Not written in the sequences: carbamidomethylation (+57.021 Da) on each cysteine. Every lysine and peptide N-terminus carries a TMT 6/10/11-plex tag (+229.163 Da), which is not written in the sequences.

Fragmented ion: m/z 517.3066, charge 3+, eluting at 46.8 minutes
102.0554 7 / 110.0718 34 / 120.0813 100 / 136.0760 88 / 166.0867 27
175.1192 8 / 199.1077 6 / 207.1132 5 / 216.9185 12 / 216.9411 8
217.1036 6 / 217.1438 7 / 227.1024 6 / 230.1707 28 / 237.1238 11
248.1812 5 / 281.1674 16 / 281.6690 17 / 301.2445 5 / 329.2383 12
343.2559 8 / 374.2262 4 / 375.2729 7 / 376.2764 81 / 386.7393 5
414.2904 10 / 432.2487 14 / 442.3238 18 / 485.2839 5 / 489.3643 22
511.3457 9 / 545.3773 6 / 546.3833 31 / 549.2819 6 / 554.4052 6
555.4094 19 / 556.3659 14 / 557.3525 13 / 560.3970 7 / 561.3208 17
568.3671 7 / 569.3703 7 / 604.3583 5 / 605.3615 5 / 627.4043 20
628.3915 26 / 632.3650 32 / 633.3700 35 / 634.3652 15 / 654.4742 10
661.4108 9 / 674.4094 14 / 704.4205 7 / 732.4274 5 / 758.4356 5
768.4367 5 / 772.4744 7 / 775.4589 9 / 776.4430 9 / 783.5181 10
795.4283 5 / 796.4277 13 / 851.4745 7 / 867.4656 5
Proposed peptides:
1) VINAFDDGLK	0.99
Modifications: only the fixed ones
Backbone bonds with an ion: 9 of 9
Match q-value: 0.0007
Precursor neutral mass: 1548.898 Da
Peak assignments: 120.0813 = immonium F, 230.1707 = tag ion, 301.2445 = a1, 329.2383 = b1, 376.2764 = y1, 442.3238 = b2, 489.3643 = y2, 546.3833 = y3, 556.3659 = b3, 627.4043 = b4, 661.4108 = y4, 775.4589 = p++, 776.4430 = y5

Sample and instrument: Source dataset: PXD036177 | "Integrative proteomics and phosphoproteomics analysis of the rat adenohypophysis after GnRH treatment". Sample: Rattus norvegicus. Recorded for this sample: material: adenohypophysis; multiplexed conditions: negative control and GnRH (gonadorelin) treated. The proteins underwent trypsin digestion. The instrument was Q Exactive HF, and the fragmentation method was HCD.